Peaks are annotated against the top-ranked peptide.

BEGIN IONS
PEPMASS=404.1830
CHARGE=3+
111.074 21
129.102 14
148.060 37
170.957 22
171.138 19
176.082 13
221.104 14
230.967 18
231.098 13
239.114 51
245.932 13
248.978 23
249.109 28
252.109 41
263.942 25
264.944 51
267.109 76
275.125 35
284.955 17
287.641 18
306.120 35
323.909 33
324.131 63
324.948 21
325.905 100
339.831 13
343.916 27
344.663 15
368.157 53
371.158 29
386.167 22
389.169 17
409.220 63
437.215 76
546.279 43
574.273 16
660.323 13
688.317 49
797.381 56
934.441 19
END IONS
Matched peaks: 148.060 -> y1; 231.098 -> y2-H2O; 239.114 -> a2; 249.109 -> y2; 252.109 -> internal-HN; 267.109 -> b2; 275.125 -> internal-HH; 287.641 -> b5++; 306.120 -> b3-H2O; 324.131 -> b3; 344.663 -> b6++; 368.157 -> y3-H2O; 386.167 -> y3; 389.169 -> internal-HNH; 409.220 -> a4; 437.215 -> b4; 546.279 -> a5; 574.273 -> b5; 660.323 -> a6; 688.317 -> b6
Rank 1: HEGLHNHHTE, confident
Modifications: none; Formula: C50H71N19O17; Intensity explained: 58%; Bond coverage: 8 of 9; Cleavage: one end was not made by the enzyme; Residues the ladder does not order: H1-E2

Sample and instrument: Taxon: Caenorhabditis elegans. Recorded for this sample: strain: syp-4::ha(ie29); gfp::cosa-1(meIs8); genotype: HA-tagged SYP-4, GFP-tagged COSA-1; material: meiotic nuclei from germline; time: young adult (48 hours after L1); medium: peptone-enriched nematode growth medium with E. coli OP50; treatment: bait: anti-HA antibody (SYP-4::HA); extract: anti-HA immunoprecipitation, in-gel digestion. Peptides were generated by digestion with chymotrypsin.